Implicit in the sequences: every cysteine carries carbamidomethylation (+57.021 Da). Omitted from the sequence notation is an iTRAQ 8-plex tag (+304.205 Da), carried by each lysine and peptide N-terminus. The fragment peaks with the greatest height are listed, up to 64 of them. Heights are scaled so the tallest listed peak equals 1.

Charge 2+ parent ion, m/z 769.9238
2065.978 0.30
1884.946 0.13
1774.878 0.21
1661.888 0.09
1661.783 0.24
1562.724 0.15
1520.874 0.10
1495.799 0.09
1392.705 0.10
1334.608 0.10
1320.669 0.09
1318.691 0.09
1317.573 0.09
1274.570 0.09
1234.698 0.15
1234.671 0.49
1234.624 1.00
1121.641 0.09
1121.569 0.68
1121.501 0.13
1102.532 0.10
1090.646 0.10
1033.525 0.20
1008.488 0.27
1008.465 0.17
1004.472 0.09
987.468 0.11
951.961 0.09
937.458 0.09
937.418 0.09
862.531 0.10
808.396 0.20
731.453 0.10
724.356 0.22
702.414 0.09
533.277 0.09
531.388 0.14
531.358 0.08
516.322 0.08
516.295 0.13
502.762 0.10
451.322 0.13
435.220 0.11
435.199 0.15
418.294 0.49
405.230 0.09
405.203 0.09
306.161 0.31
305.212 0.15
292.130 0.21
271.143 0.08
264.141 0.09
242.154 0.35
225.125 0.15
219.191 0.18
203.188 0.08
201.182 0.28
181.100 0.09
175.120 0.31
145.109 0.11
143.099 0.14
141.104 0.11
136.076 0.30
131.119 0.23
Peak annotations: [(175.12, "y1"), (516.30, "y5"), (808.40, "y7"), (1008.47, "y9"), (1121.57, "y10"), (418.29, "b1"), (531.39, "b2"), (731.45, "b4"), (271.14, "int(AAQ)"), (136.08, "Y immonium"), (305.21, "intact tag")]
Likeliest peptide: LLAEYEAAQAR (confidence 0.99)
Matched intensity: 25%; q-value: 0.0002; Order taken from the database: A3-E4, Y5-E6, A7-A10

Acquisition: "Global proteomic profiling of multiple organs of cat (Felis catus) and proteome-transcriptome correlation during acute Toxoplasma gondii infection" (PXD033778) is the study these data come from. Sample: Felis catus. Proteolysis was carried out with trypsin. Source instrument: TripleTOF 5600.